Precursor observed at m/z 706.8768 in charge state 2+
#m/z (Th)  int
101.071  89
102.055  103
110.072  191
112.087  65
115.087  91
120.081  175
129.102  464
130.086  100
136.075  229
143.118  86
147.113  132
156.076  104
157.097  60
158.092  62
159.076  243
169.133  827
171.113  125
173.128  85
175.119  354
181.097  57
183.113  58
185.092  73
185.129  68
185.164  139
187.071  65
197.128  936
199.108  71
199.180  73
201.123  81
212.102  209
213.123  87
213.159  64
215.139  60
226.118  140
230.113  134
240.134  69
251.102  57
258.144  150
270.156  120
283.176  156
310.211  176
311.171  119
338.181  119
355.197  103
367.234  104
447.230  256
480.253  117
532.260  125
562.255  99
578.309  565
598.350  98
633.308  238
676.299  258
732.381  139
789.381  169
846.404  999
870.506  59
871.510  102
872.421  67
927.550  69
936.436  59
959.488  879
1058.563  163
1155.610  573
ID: TGVPVIGLNDSGGAR, 99%
PTMs: none | Monoisotopic mass: 1411.7419 Da | Explained intensity: 66% | Bonds covered: 10 of 14 | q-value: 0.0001
Fragment annotation:
y1	175.12
y5	447.23
y6	562.26
y7	676.30
y8	789.38
y9	846.40
y10	959.49
y11	1058.56
y12	1155.61
y12²⁺	578.31
b2	159.08
b3	258.14
b4	355.20
y1-NH3	158.09
b3-H2O	240.13
internal GV-CO	129.10
internal IG-CO	143.12
internal GV	157.10
internal VP-CO	169.13
internal IG	171.11
internal VI-CO	185.16
internal VP	197.13
internal VI	213.16
internal PVI	310.21
internal PVIG	367.23
immonium R-NH3	112.09

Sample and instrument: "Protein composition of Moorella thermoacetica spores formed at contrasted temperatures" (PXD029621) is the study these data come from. The material is from Moorella thermoacetica ATCC 39073. Sample conditions: strain: ATCC 39073; material: spores; treatment: sporulation at 55 °C; medium: meat liver agar; extract: total spore protein extract. Digestion enzyme: trypsin. Recorded with HCD fragmentation (instrument: Exactive Plus).